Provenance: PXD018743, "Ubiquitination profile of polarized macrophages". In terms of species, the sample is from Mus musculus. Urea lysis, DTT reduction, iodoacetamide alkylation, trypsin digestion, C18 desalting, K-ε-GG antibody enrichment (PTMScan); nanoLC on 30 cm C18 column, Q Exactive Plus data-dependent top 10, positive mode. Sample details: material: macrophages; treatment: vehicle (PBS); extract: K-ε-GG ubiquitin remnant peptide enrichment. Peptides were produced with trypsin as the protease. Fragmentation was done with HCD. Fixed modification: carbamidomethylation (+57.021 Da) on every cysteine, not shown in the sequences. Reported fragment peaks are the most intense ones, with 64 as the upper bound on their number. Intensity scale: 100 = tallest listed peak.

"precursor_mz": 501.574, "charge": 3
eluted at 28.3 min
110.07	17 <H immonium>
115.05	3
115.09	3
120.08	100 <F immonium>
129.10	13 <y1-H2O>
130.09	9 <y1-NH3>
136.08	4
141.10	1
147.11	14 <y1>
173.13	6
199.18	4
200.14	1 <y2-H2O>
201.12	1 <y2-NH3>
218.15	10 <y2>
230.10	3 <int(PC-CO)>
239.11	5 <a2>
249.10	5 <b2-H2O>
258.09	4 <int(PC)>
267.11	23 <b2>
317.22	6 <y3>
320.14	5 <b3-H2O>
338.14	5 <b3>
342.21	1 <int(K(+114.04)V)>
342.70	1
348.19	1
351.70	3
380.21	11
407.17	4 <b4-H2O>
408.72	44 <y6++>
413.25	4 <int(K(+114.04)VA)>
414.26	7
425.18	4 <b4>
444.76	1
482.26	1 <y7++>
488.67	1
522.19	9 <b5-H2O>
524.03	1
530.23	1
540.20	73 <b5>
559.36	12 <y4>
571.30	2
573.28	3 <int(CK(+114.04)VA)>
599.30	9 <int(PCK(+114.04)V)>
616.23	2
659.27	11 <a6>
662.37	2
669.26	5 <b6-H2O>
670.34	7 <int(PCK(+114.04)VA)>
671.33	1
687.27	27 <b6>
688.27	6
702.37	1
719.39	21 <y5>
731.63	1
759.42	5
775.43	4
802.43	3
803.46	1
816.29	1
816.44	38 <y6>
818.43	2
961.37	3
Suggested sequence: HEASDFPCK(+114.04)VAK, 99%
Modified residues: a diglycine remnant of ubiquitin on K9
Molecular formula: C64H99N19O21S
Intensity explained: 86%
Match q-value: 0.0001
Protein: Tyrosine-protein phosphatase non-receptor type 1 (Ptpn1, P35821)
Protein's organism: Mus musculus
Measured neutral mass: 1501.700 Da